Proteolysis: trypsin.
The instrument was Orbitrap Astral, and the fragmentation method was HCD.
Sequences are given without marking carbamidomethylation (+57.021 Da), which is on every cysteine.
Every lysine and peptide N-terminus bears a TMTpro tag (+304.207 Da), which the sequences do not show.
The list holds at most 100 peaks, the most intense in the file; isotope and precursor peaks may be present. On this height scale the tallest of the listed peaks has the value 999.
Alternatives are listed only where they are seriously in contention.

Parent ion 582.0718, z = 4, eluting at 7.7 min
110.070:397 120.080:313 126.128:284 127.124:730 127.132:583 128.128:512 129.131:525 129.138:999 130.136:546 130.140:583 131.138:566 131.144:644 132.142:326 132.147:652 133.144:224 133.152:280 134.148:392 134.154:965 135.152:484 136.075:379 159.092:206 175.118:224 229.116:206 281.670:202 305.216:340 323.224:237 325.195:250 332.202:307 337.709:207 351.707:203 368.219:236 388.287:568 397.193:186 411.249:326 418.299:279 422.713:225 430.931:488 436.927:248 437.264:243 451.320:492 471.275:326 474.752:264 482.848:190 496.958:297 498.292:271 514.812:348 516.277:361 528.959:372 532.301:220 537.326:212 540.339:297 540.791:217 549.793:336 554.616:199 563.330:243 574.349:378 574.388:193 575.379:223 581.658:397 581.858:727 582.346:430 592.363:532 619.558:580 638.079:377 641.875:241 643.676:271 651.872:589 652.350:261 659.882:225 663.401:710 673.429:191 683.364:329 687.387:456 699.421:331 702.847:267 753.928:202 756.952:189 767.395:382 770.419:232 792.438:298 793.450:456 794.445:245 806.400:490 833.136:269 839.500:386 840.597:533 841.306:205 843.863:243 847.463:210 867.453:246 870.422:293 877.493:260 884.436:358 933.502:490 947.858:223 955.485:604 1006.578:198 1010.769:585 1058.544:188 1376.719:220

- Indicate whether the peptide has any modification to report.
  None to report.

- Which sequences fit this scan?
  LSSAMSAAKAICDHVR (0.99)

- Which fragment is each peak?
  immonium H 110.070; reporter ion 126.128; reporter ion 127.124; reporter ion 127.132; reporter ion 128.128; reporter ion 129.131; reporter ion 129.138; reporter ion 130.136; reporter ion 130.140; reporter ion 131.138; reporter ion 131.144; reporter ion 132.142; reporter ion 132.147; reporter ion 133.144; reporter ion 133.152; reporter ion 134.148; reporter ion 134.154; reporter ion 135.152; y1 175.118; tag ion 305.216; y3 411.249; b1 418.299; b3-18 574.349; b3 592.363; y8^2 651.872; b4 663.401; y9^2 687.387; y13^2 867.453; y7 870.422

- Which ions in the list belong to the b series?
  b1, b3 and b4.